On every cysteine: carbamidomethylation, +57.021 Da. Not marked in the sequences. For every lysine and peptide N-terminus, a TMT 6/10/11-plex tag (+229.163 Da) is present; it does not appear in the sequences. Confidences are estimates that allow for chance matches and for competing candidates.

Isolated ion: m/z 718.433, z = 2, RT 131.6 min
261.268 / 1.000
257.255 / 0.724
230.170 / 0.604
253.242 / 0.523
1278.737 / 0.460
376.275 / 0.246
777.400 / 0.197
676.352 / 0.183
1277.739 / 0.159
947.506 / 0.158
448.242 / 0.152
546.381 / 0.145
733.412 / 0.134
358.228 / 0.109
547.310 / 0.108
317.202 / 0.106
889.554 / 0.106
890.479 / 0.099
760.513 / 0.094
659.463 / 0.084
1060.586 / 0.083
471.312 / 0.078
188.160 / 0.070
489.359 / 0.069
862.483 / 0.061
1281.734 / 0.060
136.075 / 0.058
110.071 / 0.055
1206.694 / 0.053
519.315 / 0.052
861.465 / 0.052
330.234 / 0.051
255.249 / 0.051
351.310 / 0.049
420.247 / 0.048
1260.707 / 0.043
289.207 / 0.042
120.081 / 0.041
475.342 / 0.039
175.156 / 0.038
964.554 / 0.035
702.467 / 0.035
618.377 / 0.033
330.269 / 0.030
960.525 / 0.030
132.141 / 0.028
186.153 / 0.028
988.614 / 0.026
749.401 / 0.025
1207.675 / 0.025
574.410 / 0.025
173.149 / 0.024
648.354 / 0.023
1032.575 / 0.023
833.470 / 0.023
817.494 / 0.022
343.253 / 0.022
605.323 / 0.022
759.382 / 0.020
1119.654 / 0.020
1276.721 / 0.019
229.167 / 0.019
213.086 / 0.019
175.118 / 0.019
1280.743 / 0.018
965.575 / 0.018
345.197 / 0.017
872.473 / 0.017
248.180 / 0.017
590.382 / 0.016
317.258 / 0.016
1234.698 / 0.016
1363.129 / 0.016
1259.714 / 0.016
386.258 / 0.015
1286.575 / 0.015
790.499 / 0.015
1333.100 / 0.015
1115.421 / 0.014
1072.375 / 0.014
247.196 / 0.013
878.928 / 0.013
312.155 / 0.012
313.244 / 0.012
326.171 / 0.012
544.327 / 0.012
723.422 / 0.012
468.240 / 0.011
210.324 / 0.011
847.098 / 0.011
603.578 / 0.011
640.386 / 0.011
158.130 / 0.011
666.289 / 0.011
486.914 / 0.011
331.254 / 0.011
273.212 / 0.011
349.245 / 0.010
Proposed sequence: SMVETLGIK (firm)
Theoretical neutral mass: 1434.8522 Da | Matched intensity: 37% | Bonds covered: 8 of 8 | Source protein: Major vault protein (MGAL_10B015705, A0A8B6H5L2) | Protein's organism: Mytilus galloprovincialis | Precursor neutral mass: 1434.851 Da
Fragment annotation: cleaved tag = 230.170, a1 = 289.207, b1 = 317.202, y4(2+) = 330.234, y1 = 376.275, a2 = 420.247, b2 = 448.242, y2 = 489.359, a3 = 519.315, y3 = 546.381, b3 = 547.310, a4 = 648.354, y4 = 659.463, b4 = 676.352, a5 = 749.401, b5-H2O = 759.382, y5 = 760.513, b5 = 777.400, a6 = 862.483, b6-H2O = 872.473, y6 = 889.554, b6 = 890.479, b7 = 947.506, y7 = 988.614, b8 = 1060.586, y8 = 1119.654

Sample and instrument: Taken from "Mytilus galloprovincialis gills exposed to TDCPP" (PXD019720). Taxonomy: Mytilus galloprovincialis. Sample details: run type: fraction series; material: gills; mixed conditions: control, solvent control (acetone) and TDCPP 10 µg/L at 7 and 28 days; extract: high pH reversed-phase peptide fraction; fraction: fraction 6. The digestion used trypsin. Mass spectrometer used: LTQ Orbitrap Elite.